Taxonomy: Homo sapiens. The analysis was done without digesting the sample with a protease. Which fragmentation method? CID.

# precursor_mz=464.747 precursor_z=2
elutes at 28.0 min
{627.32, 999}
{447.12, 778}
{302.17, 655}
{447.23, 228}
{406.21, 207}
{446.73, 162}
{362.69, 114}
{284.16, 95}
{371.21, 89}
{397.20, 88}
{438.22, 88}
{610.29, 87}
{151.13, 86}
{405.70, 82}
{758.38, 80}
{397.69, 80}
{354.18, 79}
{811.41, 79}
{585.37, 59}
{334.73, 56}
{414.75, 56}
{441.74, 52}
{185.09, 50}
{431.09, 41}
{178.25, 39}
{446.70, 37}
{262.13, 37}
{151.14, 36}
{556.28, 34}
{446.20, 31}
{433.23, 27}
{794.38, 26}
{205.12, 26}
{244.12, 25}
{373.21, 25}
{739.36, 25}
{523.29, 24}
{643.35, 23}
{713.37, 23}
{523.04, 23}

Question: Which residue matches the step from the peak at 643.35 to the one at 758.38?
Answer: Taking the difference yields 115.03, in agreement with aspartate (D), residue mass 115.03.

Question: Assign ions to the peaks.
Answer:
| m/z | ion |
|---|---|
| 185.09 | internal-PS |
| 205.12 | y2 |
| 284.16 | y3-18 |
| 302.17 | y3 |
| 354.18 | b7-17^2+ |
| 362.69 | b7^2+ |
| 373.21 | y4 |
| 397.20 | b8-18^2+ |
| 397.69 | b8-17^2+ |
| 406.21 | b8^2+ |
| 556.28 | b5 |
| 610.29 | b6-17 |
| 627.32 | b6 |
| 643.35 | y6 |
| 758.38 | y7 |
| 794.38 | b8-17 |
| 811.41 | b8 |

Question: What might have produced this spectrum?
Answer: {"GLDRNAPSV": "very high"}

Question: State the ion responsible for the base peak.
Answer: You are looking at b6 at m/z 627.32, which corresponds to the first 6 residues (GLDRNA), charge 1+.

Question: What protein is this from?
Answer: Cleavage stimulation factor subunit 3 (CSTF3, Q12996), residues 229 to 237.

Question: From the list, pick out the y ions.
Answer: y2, y3, y4, y6 and y7.